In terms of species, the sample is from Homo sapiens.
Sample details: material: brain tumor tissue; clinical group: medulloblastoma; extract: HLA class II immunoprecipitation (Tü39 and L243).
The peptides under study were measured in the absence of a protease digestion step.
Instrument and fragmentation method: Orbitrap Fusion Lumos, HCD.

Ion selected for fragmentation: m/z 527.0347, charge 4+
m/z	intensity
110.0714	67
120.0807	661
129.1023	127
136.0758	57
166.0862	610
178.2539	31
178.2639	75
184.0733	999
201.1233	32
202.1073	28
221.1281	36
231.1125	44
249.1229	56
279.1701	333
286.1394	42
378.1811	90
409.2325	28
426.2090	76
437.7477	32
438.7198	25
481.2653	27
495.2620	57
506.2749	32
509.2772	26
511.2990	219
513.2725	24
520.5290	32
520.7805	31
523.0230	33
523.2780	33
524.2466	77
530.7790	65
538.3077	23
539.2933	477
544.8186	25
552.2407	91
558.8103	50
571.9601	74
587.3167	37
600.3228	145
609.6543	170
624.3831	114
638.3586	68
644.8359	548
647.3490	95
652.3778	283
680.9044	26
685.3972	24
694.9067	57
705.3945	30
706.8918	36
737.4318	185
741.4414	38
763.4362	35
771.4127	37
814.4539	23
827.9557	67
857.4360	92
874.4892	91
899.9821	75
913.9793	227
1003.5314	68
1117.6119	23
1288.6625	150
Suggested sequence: GDIEHPRAIALDPRDGILF - confident, 99%
PTMs: none
Theoretical neutral mass: 2104.1065 Da
Bonds covered: 11 of 18
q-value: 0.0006
Source protein: Prolow-density lipoprotein receptor-related protein 1 (LRP1, Q07954)
Peaks accounted for:
mz,ion
110.0714,immonium H
120.0807,immonium F
166.0862,y1
279.1701,y2
286.1394,b3
409.2325,y7^2
426.2090,int(PRDG)
438.7198,b8^2
495.2620,b9^2
524.2466,a5
530.7790,b10^2
539.2933,int(PRDGI)
552.2407,b5
558.8103,y10^2
571.9601,b16^3
587.3167,b11^2
609.6543,b17^3
644.8359,b12^2
647.3490,b18^3
652.3778,int(PRDGIL)
771.4127,b14^2
857.4360,b16^2
913.9793,b17^2
1288.6625,b12